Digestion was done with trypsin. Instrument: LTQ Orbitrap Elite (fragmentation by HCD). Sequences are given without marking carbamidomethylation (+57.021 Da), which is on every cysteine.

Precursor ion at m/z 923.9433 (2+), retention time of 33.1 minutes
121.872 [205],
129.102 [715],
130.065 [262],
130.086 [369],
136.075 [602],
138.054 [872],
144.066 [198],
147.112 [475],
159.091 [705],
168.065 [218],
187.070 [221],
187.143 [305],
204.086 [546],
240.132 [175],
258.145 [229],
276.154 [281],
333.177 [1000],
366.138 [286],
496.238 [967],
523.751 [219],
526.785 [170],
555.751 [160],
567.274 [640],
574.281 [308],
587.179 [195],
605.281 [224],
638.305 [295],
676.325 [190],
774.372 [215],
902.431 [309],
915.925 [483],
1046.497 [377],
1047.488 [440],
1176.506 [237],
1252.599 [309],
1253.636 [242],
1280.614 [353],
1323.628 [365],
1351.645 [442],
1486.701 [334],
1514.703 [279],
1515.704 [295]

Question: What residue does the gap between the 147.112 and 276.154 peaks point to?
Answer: Observed difference: 129.042. Matching residue: glutamate (E). Residue mass: 129.043.

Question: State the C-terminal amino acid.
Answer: Lysine (K).

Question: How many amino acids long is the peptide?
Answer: Residue count: 16.

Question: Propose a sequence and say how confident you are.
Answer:
#1 TLSNRVCSQYAAYGEK: near certain

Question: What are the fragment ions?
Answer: 129.102 = y1-H2O, 130.086 = y1-NH3, 136.075 = Imm-Y, 147.112 = y1, 187.070 = internal GE, 187.143 = a2, 258.145 = y2-H2O, 276.154 = y2, 333.177 = y3, 496.238 = y4, 523.751 = b9²⁺, 567.274 = y5, 605.281 = b10²⁺, 638.305 = y6, 676.325 = b12²⁺, 1046.497 = b9, 1176.506 = y10, 1252.599 = a11, 1280.614 = b11, 1351.645 = b12, 1486.701 = a13, 1514.703 = b13, 1515.704 = b13 M+1